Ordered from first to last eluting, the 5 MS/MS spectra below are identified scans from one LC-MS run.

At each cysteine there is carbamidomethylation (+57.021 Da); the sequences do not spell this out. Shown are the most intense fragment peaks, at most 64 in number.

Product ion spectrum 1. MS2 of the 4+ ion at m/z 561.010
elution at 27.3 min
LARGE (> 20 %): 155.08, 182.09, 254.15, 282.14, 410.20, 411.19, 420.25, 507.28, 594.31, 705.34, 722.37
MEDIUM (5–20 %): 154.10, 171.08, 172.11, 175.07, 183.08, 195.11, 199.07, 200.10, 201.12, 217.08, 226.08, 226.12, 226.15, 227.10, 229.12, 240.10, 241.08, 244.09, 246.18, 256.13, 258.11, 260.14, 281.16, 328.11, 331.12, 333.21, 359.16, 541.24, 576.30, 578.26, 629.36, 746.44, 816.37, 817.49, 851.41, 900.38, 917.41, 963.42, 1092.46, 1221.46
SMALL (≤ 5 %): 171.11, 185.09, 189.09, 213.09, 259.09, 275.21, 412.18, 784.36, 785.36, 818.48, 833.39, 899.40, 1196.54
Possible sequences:
  QAVEMKN(+0.98)DKSEEEQSSSSVK, 0.99
Fragment annotation: 171.11 = AV internal; 172.11 = a2; 175.07 = SS internal; 182.09 = b2-H2O; 183.08 = b2-NH3; 189.09 = SE-CO internal; 199.07 = SE-H2O internal; 200.10 = b2; 201.12 = VE-CO internal; 217.08 = SE internal; 229.12 = VE internal; 240.10 = EQ-H2O internal; 241.08 = EE-H2O internal; 246.18 = y2; 258.11 = EQ internal; 259.09 = EE internal; 260.14 = MK internal; 281.16 = b3-H2O; 282.14 = b3-NH3; 333.21 = y3; 359.16 = KN(+0.98)D internal; 410.20 = b4-H2O; 411.19 = b4-NH3; 420.25 = y4; 507.28 = y5; 541.24 = b5-H2O; 576.30 = y6-H2O; 594.31 = y6; 705.34 = y7-NH3; 722.37 = y7; 784.36 = b7-H2O; 785.36 = b7-NH3; 833.39 = y8-H2O; 851.41 = y8; 899.40 = b8-H2O; 900.38 = b8-NH3; 917.41 = b8; 963.42 = y9-NH3; 1092.46 = y10-NH3; 1196.54 = y11

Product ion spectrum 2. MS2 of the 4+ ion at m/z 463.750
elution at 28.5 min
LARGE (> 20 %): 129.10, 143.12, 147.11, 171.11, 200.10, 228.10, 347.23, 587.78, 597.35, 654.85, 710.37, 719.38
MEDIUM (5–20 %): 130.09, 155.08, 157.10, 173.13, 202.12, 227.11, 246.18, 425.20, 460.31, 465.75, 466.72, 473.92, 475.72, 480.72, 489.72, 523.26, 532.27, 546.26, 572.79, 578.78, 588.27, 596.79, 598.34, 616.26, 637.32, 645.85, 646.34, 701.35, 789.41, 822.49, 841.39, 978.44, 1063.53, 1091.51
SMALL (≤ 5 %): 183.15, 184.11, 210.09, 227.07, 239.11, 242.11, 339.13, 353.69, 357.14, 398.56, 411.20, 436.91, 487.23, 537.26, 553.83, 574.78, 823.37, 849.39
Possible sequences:
  AVSREDSQRPGAHLTVK selected as M+1, 0.90
Fragment annotation: 129.10 = y1-H2O; 130.09 = y1-NH3; 143.12 = a2; 147.11 = y1; 155.08 = PG internal; 171.11 = b2; 246.18 = y2; 347.23 = y3; 398.56 = y11+++; 436.91 = y12+++; 460.31 = y4; 487.23 = DSQR internal; 553.83 = y10++; 645.85 = y12-H2O++; 646.34 = y12-NH3++; 654.85 = y12++; 710.37 = y13-H2O++; 719.38 = y13++; 822.49 = y8

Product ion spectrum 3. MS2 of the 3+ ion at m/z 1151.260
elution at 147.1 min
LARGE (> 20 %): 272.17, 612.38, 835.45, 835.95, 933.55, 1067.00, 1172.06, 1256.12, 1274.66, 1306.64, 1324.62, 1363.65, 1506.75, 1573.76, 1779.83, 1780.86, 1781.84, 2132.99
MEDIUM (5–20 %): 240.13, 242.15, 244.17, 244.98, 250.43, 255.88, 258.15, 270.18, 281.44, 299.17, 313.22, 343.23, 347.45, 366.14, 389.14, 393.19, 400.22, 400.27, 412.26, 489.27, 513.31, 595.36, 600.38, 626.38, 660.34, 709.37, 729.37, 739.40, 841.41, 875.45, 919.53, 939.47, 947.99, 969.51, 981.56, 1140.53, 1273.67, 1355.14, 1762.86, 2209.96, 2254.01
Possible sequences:
  VTGIQLLNTPAPLPTSCNPSDMSHGYVTVKPR selected as M+1, 0.90
Fragment annotation: 240.13 = b3-H2O; 258.15 = b3; 272.17 = y2; 299.17 = GIQ internal; 400.22 = TGIQ internal; 400.27 = y3; 412.26 = GIQL internal; 600.38 = y5; 612.38 = b6; 919.53 = y8; 1067.00 = y19++; 1172.06 = y21++; 1256.12 = y23++; 1274.66 = y11; 1306.64 = y24++; 1355.14 = y25-NH3++; 1363.65 = y25++; 1573.76 = y14; 2132.99 = y19

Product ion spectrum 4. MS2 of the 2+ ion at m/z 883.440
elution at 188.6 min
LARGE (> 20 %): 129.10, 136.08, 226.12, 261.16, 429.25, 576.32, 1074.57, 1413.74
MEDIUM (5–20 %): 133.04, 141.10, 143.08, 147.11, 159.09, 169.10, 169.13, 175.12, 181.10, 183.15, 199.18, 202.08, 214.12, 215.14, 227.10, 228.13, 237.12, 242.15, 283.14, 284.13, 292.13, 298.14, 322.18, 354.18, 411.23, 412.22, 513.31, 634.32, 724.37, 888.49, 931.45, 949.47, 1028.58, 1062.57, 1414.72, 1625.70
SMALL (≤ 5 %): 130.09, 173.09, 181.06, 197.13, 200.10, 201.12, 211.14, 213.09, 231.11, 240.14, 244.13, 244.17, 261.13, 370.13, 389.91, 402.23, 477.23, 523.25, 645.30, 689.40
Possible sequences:
  VSMDNRLMELFPANK selected as M+1, 0.85
Fragment annotation: 129.10 = y1-H2O; 130.09 = y1-NH3; 147.11 = y1; 169.10 = b2-H2O; 244.13 = y2-NH3; 261.16 = y2; 283.14 = PAN internal; 411.23 = y4-H2O; 412.22 = y4-NH3; 429.25 = y4; 576.32 = y5; 689.40 = y6; 724.37 = y12++; 1062.57 = y9

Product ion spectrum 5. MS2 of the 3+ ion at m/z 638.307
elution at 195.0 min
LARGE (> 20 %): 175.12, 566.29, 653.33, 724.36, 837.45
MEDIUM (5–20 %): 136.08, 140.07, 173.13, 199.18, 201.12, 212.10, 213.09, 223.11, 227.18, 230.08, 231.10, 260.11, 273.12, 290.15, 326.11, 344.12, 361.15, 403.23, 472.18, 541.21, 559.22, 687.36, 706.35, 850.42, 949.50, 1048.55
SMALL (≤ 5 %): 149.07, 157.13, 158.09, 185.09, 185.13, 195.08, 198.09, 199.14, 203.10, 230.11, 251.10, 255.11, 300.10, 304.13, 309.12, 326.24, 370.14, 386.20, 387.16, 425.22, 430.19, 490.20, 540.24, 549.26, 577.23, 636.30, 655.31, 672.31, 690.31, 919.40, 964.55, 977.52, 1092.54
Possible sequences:
  ETMQSLNDR(+0.98)LASYLDR, 0.99
Fragment annotation: 136.08 = imm(Y); 157.13 = LA-CO internal; 158.09 = y1-NH3; 173.13 = SL-CO internal; 175.12 = y1; 185.13 = LA internal; 201.12 = SL internal; 203.10 = a2; 213.09 = b2-H2O; 223.11 = SY-CO internal; 230.08 = ND internal; 231.10 = b2; 251.10 = SY internal; 260.11 = MQ internal; 273.12 = y2-NH3; 290.15 = y2; 344.12 = b3-H2O; 361.15 = TMQ internal; 386.20 = y3-NH3; 387.16 = NDR(+0.98) internal; 403.23 = y3; 430.19 = SLND internal; 472.18 = b4-H2O; 490.20 = b4; 549.26 = y4-NH3; 559.22 = b5-H2O; 566.29 = y4; 577.23 = b5; 636.30 = y5-NH3; 653.33 = y5; 672.31 = b6-H2O; 690.31 = b6; 706.35 = y6-H2O; 724.36 = y6; 837.45 = y7; 1092.54 = y9-NH3

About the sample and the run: The sample was sourced from Homo sapiens. Experimental condition: material: colon mucosa biopsy (sigmoid); clinical group: healthy control; method: nanoLC C18, Q Exactive Plus, positive DDA, label-free. Digestion enzyme: trypsin. Ion dissociation was performed by HCD.